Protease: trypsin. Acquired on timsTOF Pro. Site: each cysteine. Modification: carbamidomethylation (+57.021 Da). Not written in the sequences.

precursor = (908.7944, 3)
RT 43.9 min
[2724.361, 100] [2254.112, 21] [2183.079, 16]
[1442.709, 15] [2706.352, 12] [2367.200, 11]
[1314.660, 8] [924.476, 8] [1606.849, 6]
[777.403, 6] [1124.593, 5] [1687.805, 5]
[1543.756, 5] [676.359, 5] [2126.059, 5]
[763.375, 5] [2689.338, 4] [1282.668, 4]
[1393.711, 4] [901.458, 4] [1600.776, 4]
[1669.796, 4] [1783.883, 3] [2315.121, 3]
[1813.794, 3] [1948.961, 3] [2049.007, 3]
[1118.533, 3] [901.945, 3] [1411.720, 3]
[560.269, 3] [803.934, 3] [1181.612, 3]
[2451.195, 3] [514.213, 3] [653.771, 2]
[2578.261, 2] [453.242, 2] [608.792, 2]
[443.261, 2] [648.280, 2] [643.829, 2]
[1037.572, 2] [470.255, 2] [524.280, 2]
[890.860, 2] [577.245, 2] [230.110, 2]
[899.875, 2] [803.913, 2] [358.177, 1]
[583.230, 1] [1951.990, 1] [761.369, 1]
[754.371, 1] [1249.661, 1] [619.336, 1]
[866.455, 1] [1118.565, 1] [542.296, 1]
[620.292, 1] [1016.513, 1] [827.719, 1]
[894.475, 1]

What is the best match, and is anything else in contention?
#1 AGTQLAGSSHHAPVQTGSLFTGGSSLQK	99%

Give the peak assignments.
mz,ion
230.110,b3
453.242,b5-H2O
524.280,b6-H2O
542.296,b6
619.336,y6
676.359,y7
763.375,b16-H2O^2+
777.403,y8
924.476,y9
1037.572,y10
1118.533,b12
1118.565,y23-H2O^2+
1124.593,y11
1181.612,y12
1282.668,y13
1314.660,b14
1442.709,b15
1543.756,b16
1600.776,b17
1606.849,y16
1669.796,b18-H2O
1687.805,b18
1783.883,b19-NH3
1951.990,y19
2049.007,b21
2126.059,y21
2183.079,y22
2254.112,y23
2367.200,y24
2578.261,b27
2724.361,parent

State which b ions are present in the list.
b3, b6, b12, b14, b15, b16, b17, b18, b21 and b27.

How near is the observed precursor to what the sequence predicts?
A theoretical m/z of 908.7948 puts the error at -0.5 ppm.

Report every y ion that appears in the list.
y6, y7, y8, y9, y10, y11, y12, y13, y16, y19, y21, y22, y23 and y24.